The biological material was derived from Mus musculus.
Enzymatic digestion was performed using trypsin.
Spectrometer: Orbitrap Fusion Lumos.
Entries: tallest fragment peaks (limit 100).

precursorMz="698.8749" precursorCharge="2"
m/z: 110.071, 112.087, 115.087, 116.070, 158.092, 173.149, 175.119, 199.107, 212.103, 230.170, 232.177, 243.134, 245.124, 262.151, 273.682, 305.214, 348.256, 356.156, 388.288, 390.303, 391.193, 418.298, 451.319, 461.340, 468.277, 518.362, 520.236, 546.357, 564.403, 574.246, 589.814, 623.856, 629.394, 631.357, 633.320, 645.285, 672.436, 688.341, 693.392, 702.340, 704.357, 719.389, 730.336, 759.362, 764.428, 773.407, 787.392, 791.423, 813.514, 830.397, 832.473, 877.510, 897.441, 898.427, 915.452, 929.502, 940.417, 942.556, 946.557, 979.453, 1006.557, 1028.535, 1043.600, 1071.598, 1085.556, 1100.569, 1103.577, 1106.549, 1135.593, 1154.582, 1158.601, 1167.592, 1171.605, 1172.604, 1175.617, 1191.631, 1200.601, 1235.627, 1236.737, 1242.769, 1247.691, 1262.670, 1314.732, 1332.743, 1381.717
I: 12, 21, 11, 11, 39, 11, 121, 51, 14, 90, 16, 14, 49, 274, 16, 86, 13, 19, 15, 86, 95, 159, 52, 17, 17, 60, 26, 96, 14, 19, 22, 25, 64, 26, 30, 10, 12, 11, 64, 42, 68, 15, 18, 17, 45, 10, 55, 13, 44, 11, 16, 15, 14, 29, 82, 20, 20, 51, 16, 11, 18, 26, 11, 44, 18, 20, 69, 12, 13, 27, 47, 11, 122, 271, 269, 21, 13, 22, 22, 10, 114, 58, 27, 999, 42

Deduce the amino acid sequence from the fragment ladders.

The neutral mass calculated from the precursor m/z 698.8749 and charge 2+ is 1395.735 Da.

y series read C-terminus first; origin at water plus a proton (19.018):
y1 175.119: +156.101 = R
y2 262.151: +87.032 = S
y3 391.193: +129.042 = E
y4 520.236: +129.043 = E
y5 633.320: +113.084 = L/I
y6 704.357: +71.037 = A
y8 979.453: +275.096 = possibly M(+15.99) + Q
From the final y ion to the full peptide (MH+): 417.29 = L/I with the terminal +304.21

b ladder as read from the N-terminus, with a proton (1.007) as the base:
b1 418.298: +417.291 = L/I with the terminal +304.21
b2 546.357: +128.059 = Q
b3 693.392: +147.035 = M(+15.99)
b4 764.428: +71.036 = A
b5 877.510: +113.082 = L/I
b6 1006.557: +129.047 = E
b7 1135.593: +129.036 = E
Interval from the last b ion to the full peptide (MH+ less H2O): 243.14 = possibly R + S

(tmtpro)-LQM(ox)ALEESR, calculated mass 1395.735 Da, is the peptide that was matched. The steps do not tell L from I, so the letters chosen there are not shown by the ladders.

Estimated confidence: 99%
Interpreted peaks:
112.087 → R-NH3 immonium
158.092 → y1-NH3
175.119 → y1
245.124 → y2-NH3
262.151 → y2
305.214 → cleaved tag
390.303 → a1
391.193 → y3
418.298 → b1
518.362 → a2
520.236 → y4
546.357 → b2
629.394 → b3-CH4SO
633.320 → y5
693.392 → b3
704.357 → y6
764.428 → b4
787.392 → y7-CH4SO
813.514 → b5-CH4SO
877.510 → b5
915.452 → y8-CH4SO
942.556 → b6-CH4SO
979.453 → y8
1006.557 → b6
1071.598 → b7-CH4SO
1135.593 → b7